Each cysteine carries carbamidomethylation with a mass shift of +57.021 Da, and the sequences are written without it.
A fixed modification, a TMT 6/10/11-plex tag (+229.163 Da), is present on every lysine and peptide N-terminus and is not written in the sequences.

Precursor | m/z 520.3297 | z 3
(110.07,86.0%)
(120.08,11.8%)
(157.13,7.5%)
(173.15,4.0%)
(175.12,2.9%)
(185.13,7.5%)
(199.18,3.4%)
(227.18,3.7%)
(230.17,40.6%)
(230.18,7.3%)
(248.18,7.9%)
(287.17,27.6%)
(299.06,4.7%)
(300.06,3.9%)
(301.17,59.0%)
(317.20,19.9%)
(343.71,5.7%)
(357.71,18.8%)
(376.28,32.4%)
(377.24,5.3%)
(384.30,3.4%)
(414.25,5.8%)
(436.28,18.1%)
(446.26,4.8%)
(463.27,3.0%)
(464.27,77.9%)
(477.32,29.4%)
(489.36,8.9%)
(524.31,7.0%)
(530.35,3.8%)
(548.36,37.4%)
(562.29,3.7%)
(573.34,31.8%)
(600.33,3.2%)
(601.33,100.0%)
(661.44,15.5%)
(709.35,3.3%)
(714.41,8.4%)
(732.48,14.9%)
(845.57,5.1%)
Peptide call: SFHILAIATK 0.99
Calculated mass: 1557.9648 Da
Mass error: +1.6 ppm
Intensity explained: 86%
Bond coverage: 9 of 9
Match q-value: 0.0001
Measured neutral mass: 1557.967 Da
Stretches of unproven order: none
Annotation: y1 +K = 376.28, y2 +T = 477.32, y3 +A = 548.36, y4 +I = 661.44, y5 +A = 732.48, y6 +L = 845.57, b1 +S = 317.20, b2 +F = 464.27, b3 +H = 601.33, b3 2+ = 301.17, b4 +I = 714.41, b4 2+ = 357.71, b5 2+ +L = 414.25, y3-H2O = 530.35, b2-H2O = 446.26, a2 = 436.28, a3 = 573.34, int LA-CO = 157.13, int LA = 185.13, int IL-CO = 199.18, int IL = 227.18, Imm-H = 110.07, Imm-F = 120.08, intact tag = 230.17

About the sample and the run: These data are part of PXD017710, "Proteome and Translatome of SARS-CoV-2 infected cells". Sample source (organism): Homo sapiens. The sample: run type: fraction series; material: cells; fraction: 8. The protease here was trypsin. Note that the data were acquired on Q Exactive HF with HCD fragmentation.